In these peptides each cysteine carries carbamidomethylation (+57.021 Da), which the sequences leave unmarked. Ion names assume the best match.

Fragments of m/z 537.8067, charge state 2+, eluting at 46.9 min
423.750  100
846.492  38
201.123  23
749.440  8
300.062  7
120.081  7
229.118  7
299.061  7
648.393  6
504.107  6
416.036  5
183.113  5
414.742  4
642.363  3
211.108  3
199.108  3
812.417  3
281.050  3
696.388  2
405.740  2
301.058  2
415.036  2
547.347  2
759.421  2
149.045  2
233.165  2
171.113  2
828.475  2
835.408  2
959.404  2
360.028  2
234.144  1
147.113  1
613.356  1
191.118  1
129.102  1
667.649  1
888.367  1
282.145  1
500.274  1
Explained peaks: 423.750 [y8++], 846.492 [y8], 201.123 [a2], 749.440 [y7], 229.118 [b2], 648.393 [y6], 414.742 [y8-H2O++], 211.108 [b2-H2O], 199.108 [int PT], 547.347 [y5], 171.113 [int PT-CO], 828.475 [y8-H2O], 234.144 [y2], 147.113 [y1], 613.356 [int PTTSLL], 129.102 [y1-H2O], 500.274 [int PTTSL]
Call: EVPTTSLLSK
Est. probability: 0.99
Not ruled out: none
Mods: none | Molecular formula: C47H83N11O17 | Monoisotopic mass: 1073.5968 Da | Precursor mass error: +1.9 ppm | Bond coverage: 6 of 9 | Source protein: Uncharacterized protein C19C7.04c (SPBC19C7.04c, O60153) | Position in protein: 27-36 | Order not shown by the fragments: E1-V2, S6-L8

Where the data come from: Sample from Schizosaccharomyces pombe. Conditions of this sample: strain: h- cwf28-TAP::KanMX4; genotype: Cwf28 C-terminally TAP-tagged; material: tandem affinity purification eluate from cells; treatment: bait: Cwf28-TAP; medium: YE + 5S, 32 °C; extract: tandem affinity purification, tryptic digest. Protein cleavage by trypsin. Spectra were recorded on LTQ Orbitrap Elite using HCD fragmentation.